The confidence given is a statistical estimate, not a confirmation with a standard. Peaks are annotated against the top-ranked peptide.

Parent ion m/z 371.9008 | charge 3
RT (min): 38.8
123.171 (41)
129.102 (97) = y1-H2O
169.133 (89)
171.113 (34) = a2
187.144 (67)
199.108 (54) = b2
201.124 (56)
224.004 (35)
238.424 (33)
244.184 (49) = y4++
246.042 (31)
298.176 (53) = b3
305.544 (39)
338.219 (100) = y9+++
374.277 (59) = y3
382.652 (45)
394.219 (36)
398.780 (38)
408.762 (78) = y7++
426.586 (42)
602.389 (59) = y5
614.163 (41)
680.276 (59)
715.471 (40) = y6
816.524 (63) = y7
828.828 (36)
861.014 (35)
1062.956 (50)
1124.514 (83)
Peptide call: TPVTIDLVKK (99%)
Modified residues: none
Formula: C51H92N12O15
Calculated mass: 1112.6805 Da
Error: +0.1 ppm
Matched intensity: 44%
Bonds covered: 7 of 9
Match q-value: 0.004
From protein: PAX3- and PAX7-binding protein 1 (PAXBP1, Q9Y5B6)
Organism: Homo sapiens
Precursor neutral mass: 1112.681 Da
Order not shown by the fragments: V8-K10

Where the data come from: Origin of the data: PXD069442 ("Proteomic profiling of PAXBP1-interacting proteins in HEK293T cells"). The biological material was derived from Homo sapiens. Sample details: strain: HEK293T; material: cells; extract: in-gel tryptic digest of gel slices. Cleavage enzyme: trypsin. The instrument was Orbitrap Fusion, and the fragmentation method was HCD.